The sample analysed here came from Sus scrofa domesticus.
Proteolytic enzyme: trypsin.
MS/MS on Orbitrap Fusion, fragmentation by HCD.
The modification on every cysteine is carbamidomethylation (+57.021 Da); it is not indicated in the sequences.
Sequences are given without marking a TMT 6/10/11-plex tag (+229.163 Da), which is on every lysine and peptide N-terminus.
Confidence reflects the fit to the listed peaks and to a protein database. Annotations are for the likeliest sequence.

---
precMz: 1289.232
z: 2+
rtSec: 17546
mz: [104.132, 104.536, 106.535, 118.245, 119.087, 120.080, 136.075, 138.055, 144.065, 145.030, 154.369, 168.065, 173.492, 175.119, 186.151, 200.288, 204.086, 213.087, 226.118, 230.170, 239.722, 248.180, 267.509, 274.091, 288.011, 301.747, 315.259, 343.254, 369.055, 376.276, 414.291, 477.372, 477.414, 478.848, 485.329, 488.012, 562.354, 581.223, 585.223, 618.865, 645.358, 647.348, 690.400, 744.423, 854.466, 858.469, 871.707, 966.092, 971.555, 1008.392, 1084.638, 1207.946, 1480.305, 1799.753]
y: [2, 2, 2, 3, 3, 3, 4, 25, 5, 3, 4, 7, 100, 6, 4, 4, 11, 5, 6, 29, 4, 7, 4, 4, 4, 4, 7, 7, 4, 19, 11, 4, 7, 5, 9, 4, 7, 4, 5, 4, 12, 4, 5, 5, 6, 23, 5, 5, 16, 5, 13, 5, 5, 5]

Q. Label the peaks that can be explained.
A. y1 +K 376.276, y2 +W 562.354, y4 +YE 854.466, b1 +L 343.254, b2 +A 414.291, b3 +A 485.329, b4 +C 645.358, b5 +V 744.423, b6 +N 858.469, b7 +L 971.555, b8 +I 1084.638, a1 315.259, immonium Y 136.075, cleaved tag 230.170

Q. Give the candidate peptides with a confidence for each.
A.
* LAACVNLIPQITSIYEWK: confident

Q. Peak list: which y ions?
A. y1, y2 and y4.

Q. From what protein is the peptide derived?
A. Protein CutA (CUTA, A0A8D0JKC2), residues 116 to 133.

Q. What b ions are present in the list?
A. b1, b2, b3, b4, b5, b6, b7 and b8.

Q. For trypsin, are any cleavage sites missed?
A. No missed cleavages.